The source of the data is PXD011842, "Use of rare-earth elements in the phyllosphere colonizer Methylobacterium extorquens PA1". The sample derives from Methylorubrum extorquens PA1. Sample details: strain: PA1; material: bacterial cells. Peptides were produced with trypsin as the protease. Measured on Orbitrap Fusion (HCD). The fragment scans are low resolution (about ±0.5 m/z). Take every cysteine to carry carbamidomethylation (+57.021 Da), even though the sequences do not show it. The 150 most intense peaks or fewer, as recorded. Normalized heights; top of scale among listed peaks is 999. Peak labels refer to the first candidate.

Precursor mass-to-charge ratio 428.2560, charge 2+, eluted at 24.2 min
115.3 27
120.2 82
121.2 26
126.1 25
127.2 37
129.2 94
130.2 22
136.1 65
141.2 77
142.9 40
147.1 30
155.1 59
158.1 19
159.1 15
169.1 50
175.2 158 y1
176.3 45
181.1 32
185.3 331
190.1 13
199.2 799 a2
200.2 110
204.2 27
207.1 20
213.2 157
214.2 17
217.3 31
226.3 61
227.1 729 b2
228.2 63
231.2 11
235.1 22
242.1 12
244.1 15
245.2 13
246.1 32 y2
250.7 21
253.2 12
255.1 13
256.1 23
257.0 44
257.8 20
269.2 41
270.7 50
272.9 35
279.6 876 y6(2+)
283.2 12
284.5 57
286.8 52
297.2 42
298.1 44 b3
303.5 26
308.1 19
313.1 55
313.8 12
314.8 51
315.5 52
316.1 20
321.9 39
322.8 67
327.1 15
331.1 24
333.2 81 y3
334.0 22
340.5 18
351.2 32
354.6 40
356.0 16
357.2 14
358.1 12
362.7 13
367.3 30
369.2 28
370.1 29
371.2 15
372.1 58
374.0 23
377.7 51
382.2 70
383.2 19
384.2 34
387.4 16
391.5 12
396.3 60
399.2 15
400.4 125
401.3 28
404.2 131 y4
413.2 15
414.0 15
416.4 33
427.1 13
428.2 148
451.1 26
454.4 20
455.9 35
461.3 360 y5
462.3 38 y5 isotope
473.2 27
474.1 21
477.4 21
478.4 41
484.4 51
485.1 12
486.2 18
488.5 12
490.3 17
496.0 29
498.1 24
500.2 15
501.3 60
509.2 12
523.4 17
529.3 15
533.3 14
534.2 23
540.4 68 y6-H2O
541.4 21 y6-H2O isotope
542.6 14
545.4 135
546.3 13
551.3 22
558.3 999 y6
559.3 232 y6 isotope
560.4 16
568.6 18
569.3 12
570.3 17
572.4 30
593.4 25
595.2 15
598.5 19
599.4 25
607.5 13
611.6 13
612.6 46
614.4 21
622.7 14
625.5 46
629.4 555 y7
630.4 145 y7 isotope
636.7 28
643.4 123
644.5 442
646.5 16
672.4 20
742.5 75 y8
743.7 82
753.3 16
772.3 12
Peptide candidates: {"LLAPGASAR": "confident"}
Modified residues: none
Chemical formula: C37H66N12O11
Precursor mass error: +0.1 ppm
Explained intensity: 51%
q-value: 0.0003